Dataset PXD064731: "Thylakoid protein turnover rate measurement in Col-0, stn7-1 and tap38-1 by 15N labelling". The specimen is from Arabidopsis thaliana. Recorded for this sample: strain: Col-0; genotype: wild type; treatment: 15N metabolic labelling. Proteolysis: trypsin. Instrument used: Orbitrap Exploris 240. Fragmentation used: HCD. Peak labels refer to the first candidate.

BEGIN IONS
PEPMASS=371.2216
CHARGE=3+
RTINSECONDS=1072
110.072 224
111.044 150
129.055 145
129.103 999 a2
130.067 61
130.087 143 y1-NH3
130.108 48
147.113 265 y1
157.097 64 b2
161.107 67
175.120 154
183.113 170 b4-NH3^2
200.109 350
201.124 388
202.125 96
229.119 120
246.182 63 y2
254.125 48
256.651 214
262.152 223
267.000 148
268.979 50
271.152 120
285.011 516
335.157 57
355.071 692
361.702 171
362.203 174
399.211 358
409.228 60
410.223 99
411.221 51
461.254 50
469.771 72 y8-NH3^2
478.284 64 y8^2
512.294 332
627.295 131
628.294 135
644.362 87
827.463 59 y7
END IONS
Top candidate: GVKPDQQLVK
Conf.: 0.90
Modifications: none
Precursor mass error: +2.9 ppm
Explained intensity: 26%
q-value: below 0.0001
Order not shown by the fragments: G1-V2, P4-L8